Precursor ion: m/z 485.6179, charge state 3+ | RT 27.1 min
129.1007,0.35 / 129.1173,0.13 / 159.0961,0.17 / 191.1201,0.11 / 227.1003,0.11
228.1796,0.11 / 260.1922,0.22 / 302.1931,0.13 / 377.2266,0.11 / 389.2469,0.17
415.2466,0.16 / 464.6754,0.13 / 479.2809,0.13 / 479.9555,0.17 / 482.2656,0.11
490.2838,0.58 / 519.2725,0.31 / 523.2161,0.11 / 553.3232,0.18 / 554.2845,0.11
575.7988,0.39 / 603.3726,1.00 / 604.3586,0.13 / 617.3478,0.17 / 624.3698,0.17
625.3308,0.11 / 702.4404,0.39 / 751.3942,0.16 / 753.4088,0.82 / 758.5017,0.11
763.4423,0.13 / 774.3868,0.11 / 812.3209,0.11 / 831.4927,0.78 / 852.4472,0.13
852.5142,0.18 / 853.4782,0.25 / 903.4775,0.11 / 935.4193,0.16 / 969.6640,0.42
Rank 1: VKPEVAEVITELK
Est. probability: 0.99
Mods: none; Calculated monoisotopic mass: 1453.8392 Da; Error: -5.0 ppm; Matched intensity: 57%; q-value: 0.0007; Observed mass: 1453.832 Da; Order not shown by the fragments: V1-K2, P3-V5, L12-K13
Assignments:
129.1007,0.35 y1-H2O / 129.1173,0.13 ? / 159.0961,0.17 ? / 191.1201,0.11 ? / 227.1003,0.11 internal-PE
228.1796,0.11 b2 / 260.1922,0.22 y2 / 302.1931,0.13 y5²⁺ / 377.2266,0.11 ? / 389.2469,0.17 y3
415.2466,0.16 ? / 464.6754,0.13 ? / 479.2809,0.13 ? / 479.9555,0.17 precursor-NH3³⁺ / 482.2656,0.11 ?
490.2838,0.58 y4 / 519.2725,0.31 ? / 523.2161,0.11 ? / 553.3232,0.18 b5 / 554.2845,0.11 ?
575.7988,0.39 ? / 603.3726,1.00 y5 / 604.3586,0.13 ? / 617.3478,0.17 ? / 624.3698,0.17 b6
625.3308,0.11 ? / 702.4404,0.39 y6 / 751.3942,0.16 ? / 753.4088,0.82 b7 / 758.5017,0.11 ?
763.4423,0.13 ? / 774.3868,0.11 ? / 812.3209,0.11 ? / 831.4927,0.78 y7 / 852.4472,0.13 ?
852.5142,0.18 b8 / 853.4782,0.25 ? / 903.4775,0.11 ? / 935.4193,0.16 ? / 969.6640,0.42 ?

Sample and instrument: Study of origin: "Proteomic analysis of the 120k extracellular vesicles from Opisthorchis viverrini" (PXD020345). The sample analysed here came from Opisthorchis viverrini. Protease for the digest: trypsin. Mass spectrometer used: TripleTOF 6600.